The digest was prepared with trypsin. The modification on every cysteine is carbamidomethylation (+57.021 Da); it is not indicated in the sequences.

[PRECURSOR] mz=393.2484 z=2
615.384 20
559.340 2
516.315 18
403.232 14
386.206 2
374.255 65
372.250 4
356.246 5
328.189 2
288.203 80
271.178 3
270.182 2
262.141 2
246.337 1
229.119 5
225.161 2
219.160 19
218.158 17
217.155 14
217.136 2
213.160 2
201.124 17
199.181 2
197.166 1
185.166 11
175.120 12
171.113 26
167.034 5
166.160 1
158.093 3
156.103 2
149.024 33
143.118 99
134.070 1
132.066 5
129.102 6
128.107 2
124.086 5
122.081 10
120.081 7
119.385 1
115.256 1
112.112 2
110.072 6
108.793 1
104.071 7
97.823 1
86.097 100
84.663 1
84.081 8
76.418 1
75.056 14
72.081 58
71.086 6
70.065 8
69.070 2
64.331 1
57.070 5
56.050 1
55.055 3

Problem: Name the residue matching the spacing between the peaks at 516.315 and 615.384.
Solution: A residue mass of 99.068, that of valine (V), matches the observed gap of 99.069.

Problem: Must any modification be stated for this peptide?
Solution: Nope.

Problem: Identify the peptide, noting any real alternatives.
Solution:
1. GIVLDLR (0.99)

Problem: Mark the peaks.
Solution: 72.081 [imm(V)] | 86.097 [imm(L/I)] | 143.118 [a2] | 158.093 [y1-NH3] | 171.113 [b2] | 175.120 [y1] | 185.166 [internal-IV-CO] | 201.124 [internal-LD-CO] | 213.160 [internal-IV] | 229.119 [internal-LD] | 270.182 [b3] | 271.178 [y2-NH3] | 288.203 [y2] | 328.189 [internal-VLD] | 386.206 [y3-NH3] | 403.232 [y3] | 516.315 [y4] | 615.384 [y5]

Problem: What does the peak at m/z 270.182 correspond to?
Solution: m/z 270.182 corresponds to b3, i.e. the first 3 residues (GIV), charge 1+.

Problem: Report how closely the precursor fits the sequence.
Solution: m/z (calc) = 393.2476; error = +2.0 ppm.

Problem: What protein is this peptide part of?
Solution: Peptidase S41 (B0X56_03870, A0ABD6QXG8, Helicobacter pylori), residues 239 to 245 (other genes whose proteins hold it: 34).